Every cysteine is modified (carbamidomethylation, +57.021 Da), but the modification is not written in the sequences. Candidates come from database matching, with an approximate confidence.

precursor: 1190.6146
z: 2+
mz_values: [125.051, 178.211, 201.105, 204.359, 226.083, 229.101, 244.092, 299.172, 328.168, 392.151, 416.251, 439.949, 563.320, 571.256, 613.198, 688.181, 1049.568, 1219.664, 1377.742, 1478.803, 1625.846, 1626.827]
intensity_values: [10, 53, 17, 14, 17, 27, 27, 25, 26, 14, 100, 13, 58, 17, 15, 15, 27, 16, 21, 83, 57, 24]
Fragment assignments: 416.25 = y4, 563.32 = y5 +F, 1049.57 = y10, 1219.66 = y12 +GI, 1377.74 = y14 +GT, 1478.80 = y15 +T, 1625.85 = y16 +F, 299.17 = b3 +AIN, 201.11 = internal PM-CO, 226.08 = internal NE-H2O, 229.10 = internal PM, 244.09 = internal NE, 328.17 = internal PMV
Likeliest peptide: AINEPMVFTGTGIAQSSLFPTAK, 90%
Molecular formula: C107H170N26O33S
Theoretical neutral mass: 2379.2144 Da
Precursor error: +0.1 ppm
Intensity explained: 74%
Bond coverage: 8 of 22
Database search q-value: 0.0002
Protein: Methyltransferase C9orf114 (LOC113500439, A0A7E5W8N0)
Position in protein: 364-386
Organism: Trichoplusia ni
Order not shown by the fragments: A1-N3, E4-V7, G10-T11, G12-I13, A14-L18, P20-K23

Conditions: The study's record names Spodoptera frugiperda and Trichoplusia ni. Sample conditions: strain: High Five; material: cells; extract: tryptic peptides, high pH reversed-phase prefractionated; method: MaxQuant Andromeda peak list, HCD FTMS. Proteolysis: trypsin. These are deconvoluted peaks, so an ion of higher charge, the precursor included, can appear at its 1+ m/z.